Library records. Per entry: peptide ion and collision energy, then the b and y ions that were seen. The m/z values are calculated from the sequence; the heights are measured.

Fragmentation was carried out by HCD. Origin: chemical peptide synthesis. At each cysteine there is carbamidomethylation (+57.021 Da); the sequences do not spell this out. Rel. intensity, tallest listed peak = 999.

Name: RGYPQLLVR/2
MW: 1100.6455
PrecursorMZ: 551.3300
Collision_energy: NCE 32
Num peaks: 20
175.12 999 y1+
214.13 30 b2+
237.63 20 b4++
274.19 70 y2+
301.66 110 b5++
358.20 170 b6++
363.24 60 y6++
377.19 90 b3+
387.27 40 y3+
414.74 80 b7++
444.77 20 y7++
500.36 40 y4+
602.30 320 b5+
628.41 40 y5+
715.39 400 b6+
725.47 330 y6+
828.47 390 b7+
888.53 110 y7+
927.54 360 b8+
945.55 410 y8+

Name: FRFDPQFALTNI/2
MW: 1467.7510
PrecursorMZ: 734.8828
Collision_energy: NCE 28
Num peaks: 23
132.10 40 y1+
246.14 500 y2+
304.18 40 b2+
347.19 340 y3+
396.20 60 b6++
451.25 10 b3+
460.28 100 y4+
469.73 390 b7++
505.25 999 b8++
531.31 40 y5+
561.79 360 b9++
566.27 470 b4+
612.31 340 b10++
663.32 20 b5+
669.34 40 b11++
678.38 20 y6+
791.38 330 b6+
903.49 40 y8+
938.45 380 b7+
1009.49 689 b8+
1122.57 599 b9+
1223.62 330 b10+
1337.66 70 b11+

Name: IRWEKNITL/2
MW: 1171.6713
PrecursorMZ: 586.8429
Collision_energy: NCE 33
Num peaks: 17
132.10 130 y1+
233.15 999 y2+
270.19 200 b2+
346.23 30 y3+
357.21 90 b5++
414.23 919 b6++
470.77 679 b7++
521.30 290 b8++
530.30 310 y8++
585.31 669 b4+
588.37 50 y5+
713.41 949 b5+
827.45 989 b6+
903.49 20 y7+
940.54 569 b7+
1041.58 40 b8+
1059.59 80 y8+

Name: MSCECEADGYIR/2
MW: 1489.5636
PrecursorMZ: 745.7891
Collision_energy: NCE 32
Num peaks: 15
175.12 250 y1+
219.08 110 b2+
288.20 120 y2+
379.11 110 b3+
451.27 50 y3+
508.15 50 b4+
508.29 689 y4+
623.31 310 y5+
636.75 110 y10++
694.35 569 y6+
823.39 500 y7+
983.43 999 y8+
1112.47 659 y9+
1272.50 290 y10+
1359.53 190 y11+

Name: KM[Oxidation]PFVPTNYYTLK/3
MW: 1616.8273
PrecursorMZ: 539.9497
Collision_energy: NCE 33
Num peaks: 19
147.11 400 y1+
260.20 200 y2+
260.63 20 b4++
276.14 260 b2+
310.17 20 b5++
358.69 30 b6++
361.24 330 y3+
373.19 70 b3+
409.22 20 b7++
500.26 709 y8++
520.26 999 b4+
524.31 310 y4+
619.33 689 b5+
687.37 210 y5+
801.41 360 y6+
817.43 20 b7+
902.46 280 y7+
931.47 20 b8+
999.51 260 y8+

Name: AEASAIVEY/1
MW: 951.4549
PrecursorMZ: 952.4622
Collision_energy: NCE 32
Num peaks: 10
182.08 51 y1+
201.09 489 b2+
272.12 632 b3+
311.12 71 y2+
359.16 387 b4+
410.19 41 y3+
430.19 999 b5+
543.28 418 b6+
642.35 82 b7+
771.39 41 b8+

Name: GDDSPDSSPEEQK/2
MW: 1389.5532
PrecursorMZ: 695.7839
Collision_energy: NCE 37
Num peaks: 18
147.11 120 y1+
173.06 380 b2+
275.17 190 y2+
288.08 410 b3+
375.11 200 b4+
404.21 130 y3+
472.17 40 b5+
508.73 380 y9++
533.26 60 y4+
552.25 30 y10++
630.31 999 y5+
717.34 280 y6+
761.26 20 b8+
804.37 539 y7+
919.40 420 y8+
1016.45 809 y9+
1103.49 50 y10+
1218.51 20 y11+